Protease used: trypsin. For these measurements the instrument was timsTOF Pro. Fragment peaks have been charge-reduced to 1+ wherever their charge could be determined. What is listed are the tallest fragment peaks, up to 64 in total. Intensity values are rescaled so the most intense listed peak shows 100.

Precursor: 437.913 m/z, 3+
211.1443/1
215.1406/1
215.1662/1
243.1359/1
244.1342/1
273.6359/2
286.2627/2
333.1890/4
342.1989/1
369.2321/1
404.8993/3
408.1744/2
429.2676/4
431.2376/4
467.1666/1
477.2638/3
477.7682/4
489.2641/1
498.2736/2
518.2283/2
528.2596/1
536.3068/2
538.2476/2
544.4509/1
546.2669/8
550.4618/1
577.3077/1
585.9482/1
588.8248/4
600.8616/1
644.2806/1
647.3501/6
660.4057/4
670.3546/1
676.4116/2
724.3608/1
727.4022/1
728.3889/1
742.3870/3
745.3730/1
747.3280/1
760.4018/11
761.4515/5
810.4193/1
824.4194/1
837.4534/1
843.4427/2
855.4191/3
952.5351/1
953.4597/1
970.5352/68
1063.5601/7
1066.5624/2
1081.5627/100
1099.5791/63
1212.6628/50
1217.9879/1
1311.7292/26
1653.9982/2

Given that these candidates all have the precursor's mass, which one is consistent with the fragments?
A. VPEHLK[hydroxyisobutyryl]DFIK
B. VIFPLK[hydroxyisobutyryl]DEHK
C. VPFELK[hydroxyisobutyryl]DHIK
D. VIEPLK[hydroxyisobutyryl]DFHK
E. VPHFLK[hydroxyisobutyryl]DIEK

Candidate D.

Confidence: 90%
Labelled peaks:
211.1443: int(PL)
215.1406: int(IE-CO)
243.1359: int(IE)
273.6359: y4++
342.1989: b3
431.2376: y3
477.2638: y7-NH3++
528.2596: y4-H2O
546.2669: y4
742.3870: y5-H2O
760.4018: y5
952.5351: y7-H2O
970.5352: y7
1081.5627: y8-H2O
1099.5791: y8
1212.6628: y9
1311.7292: parent